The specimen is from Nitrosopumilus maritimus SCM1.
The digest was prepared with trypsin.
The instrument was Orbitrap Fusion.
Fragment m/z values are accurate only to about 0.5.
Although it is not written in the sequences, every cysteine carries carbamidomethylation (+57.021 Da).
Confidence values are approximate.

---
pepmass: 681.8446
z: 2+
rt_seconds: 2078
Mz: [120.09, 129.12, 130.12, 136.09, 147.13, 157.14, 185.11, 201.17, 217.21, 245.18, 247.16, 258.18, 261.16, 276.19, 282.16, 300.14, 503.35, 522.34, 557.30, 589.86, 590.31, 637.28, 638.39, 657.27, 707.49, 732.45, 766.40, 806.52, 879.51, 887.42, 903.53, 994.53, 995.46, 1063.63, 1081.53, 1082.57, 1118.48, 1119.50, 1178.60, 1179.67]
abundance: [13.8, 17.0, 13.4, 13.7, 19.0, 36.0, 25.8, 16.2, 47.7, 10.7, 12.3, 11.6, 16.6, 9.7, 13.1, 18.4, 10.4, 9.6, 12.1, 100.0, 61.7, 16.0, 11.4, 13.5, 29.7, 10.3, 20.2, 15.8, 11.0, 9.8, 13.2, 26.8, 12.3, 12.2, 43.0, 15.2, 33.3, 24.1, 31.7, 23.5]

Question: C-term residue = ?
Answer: Lysine, written K.

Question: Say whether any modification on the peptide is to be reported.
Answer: None to report.

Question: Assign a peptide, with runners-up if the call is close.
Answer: AIPSDIEDFVEK 99%

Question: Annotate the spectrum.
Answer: immonium F 120.09, y1-H2O 129.12, y1 147.13, a2 157.14, b2 185.11, y2-H2O 258.18, y2 276.19, b3 282.16, y4 522.34, y10 2+ 589.86, y5 637.28, y6 766.40, y7 879.51, y8 994.53, y8 isotope 995.46, y9 1081.53, y9 isotope 1082.57, y10 1178.60, y10 isotope 1179.67

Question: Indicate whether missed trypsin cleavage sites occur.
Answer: No, none.

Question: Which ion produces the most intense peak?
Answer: The ion observed at m/z 589.86 is y10 2+. It represents the last 10 residues (PSDIEDFVEK), charge 2+.

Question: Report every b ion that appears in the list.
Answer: b2 and b3.

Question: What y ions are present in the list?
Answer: y1, y2, y4, y5, y6, y7, y8, y9 and y10.